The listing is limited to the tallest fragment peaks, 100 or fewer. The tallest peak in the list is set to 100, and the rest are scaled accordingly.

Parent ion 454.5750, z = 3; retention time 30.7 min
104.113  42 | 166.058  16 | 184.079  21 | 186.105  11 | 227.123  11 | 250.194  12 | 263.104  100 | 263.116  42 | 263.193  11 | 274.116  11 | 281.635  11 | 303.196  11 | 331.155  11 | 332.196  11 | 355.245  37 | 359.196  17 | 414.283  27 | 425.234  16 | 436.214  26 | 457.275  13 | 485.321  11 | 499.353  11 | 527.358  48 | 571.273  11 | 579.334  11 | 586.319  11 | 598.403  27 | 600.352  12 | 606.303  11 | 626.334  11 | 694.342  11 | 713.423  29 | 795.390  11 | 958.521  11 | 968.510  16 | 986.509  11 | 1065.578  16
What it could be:
#1 SKVVIADSGELPM(+15.99) (high, 99%)
Modified residues: oxidation on M13
Formula: C58H100N14O21S
Theoretical neutral mass: 1360.6908 Da
Precursor neutral mass: 1360.703 Da
Marked peaks:
ion	m/z
y1	166.058
y2	263.104
b4	414.283
b5	527.358
b6	598.403
b7	713.423
a10	958.521
b10-18	968.510
b10	986.509

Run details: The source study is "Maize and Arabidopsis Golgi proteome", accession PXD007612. The study's record names Arabidopsis thaliana and Zea mays. The study compares the proteomes of ER and Golgi membranes isolated by flotation centrifugation from etiolated maize coleoptiles and young Arabidopsis leaves, focusing on cell wall synthesis enzymes. Maize Golgi membranes were further separated by free-flow electrophoresis into fractions to examine how the proteins are distributed across them. Cleaved with trypsin. Data acquired on TripleTOF 5600.